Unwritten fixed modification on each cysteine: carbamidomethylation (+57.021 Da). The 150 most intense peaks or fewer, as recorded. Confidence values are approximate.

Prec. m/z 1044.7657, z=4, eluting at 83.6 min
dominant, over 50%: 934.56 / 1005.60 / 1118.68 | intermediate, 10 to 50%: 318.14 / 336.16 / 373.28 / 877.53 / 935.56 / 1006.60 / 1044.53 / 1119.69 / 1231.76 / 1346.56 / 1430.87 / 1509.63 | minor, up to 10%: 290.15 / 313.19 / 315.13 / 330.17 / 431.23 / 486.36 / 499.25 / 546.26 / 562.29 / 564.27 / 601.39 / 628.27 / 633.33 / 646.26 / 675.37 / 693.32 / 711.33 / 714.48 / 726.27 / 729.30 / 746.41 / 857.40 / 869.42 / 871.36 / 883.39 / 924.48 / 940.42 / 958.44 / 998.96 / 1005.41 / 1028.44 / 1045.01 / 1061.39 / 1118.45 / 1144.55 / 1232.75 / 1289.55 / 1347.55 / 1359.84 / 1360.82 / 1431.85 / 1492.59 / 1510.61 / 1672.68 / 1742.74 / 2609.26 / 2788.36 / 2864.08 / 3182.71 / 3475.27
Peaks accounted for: y(3) +ILK 373.28; y(4) +I 486.36; y(5) +D 601.39; y(6) +I 714.48; y(7) +Y 877.53; y(8) +G 934.56; y(9) +A 1005.60; y(10) +I 1118.68; y(11) +L 1231.76; y(12) +Q 1359.84; y(13) +A 1430.87; b(3) +SFT 336.16; b(5) +LD 564.27; b(6) +F 711.33; b(8) +GD 883.39; b(11) +YQD 1289.55; b(12) +G 1346.56; b(13) +Y 1509.63; b(14) +Y 1672.68; b(3)-H2O 318.14; b(4)-H2O 431.23; b(5)-H2O 546.26; b(6)-H2O 693.32; b(9)-H2O 1028.44; b(13)-NH3 1492.59; internal QIA 313.19; internal GEQ 315.13; internal TLD 330.17; y(8) isotope 935.56; y(9) isotope 1006.60; y(10) isotope 1119.69; b(12) isotope 1347.55
Matches:
1. SFTLDFGDYQDGYYSVQTTEGEQIAQLIAGYIDIILK isolated at M+1, probability 85%
Modified residues: none
Chemical formula: C191H284N42O63
Share of listed intensity explained: 74%
Bond coverage: 19 of 36
Protein match: Talin-1 (TLN1, Q9Y490)
Protein's organism: Homo sapiens
Neutral mass: 4175.034 Da (M+1 peak)
Residues whose order the peaks leave open: S1-T3, L4-D5, G7-D8, Y9-D11, S15-I24, I35-K37

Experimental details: The biological material was derived from Homo sapiens. Conditions of this sample: run type: fraction series; material: primary fibroblasts, quiescent; genotype: mixed 1:1: Atg5 knockout and wild type with vector; method: SILAC 13C6 Arg/Lys heavy (wild type) vs light (Atg5-/-), high-pH fractionation, Q Exactive; silac mix: heavy wild type plus vector, light Atg5-/-; fraction: fraction 6. Digested with trypsin. Acquired with HCD fragmentation.